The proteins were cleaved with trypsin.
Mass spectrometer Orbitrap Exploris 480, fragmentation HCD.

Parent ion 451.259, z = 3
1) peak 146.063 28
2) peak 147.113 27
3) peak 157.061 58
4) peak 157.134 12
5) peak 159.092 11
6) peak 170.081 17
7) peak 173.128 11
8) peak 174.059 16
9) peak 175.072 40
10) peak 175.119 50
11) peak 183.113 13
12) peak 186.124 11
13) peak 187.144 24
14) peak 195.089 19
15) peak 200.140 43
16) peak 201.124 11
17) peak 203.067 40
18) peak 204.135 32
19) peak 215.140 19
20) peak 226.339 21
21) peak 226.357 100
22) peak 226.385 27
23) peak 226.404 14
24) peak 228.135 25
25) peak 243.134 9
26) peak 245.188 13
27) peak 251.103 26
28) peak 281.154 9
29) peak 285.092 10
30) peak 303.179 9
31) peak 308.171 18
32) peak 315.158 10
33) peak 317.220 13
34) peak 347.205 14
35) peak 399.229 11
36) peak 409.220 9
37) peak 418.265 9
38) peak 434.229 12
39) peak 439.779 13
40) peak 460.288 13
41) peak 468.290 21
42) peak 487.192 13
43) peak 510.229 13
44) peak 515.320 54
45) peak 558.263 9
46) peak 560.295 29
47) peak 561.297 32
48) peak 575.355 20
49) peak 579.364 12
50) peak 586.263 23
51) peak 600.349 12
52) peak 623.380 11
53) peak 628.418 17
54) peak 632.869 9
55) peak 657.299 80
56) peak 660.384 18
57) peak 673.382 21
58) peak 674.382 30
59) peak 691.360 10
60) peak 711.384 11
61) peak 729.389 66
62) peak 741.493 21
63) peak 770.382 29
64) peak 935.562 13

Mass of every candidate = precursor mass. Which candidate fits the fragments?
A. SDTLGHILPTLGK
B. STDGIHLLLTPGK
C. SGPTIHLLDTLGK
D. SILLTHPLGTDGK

Final answer: A, SDTLGHILPTLGK. Matched b and y ion counts: 12 for A, 6 for B, 5 for C and 4 for D.

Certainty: 99%
Ion assignments: 515.320 [y5], 203.067 [b2], 175.072 [a2], 204.135 [y2], 147.113 [y1], 741.493 [y7], 468.290 [y9++], 575.355 [y11++], 308.171 [LGH internal], 439.779 [y8++], 935.562 [y9], 317.220 [y3], 201.124 [y4-NH3++], 186.124 [y2-H2O], 418.265 [y4], 632.869 [y12++], 409.220 [TLGH internal]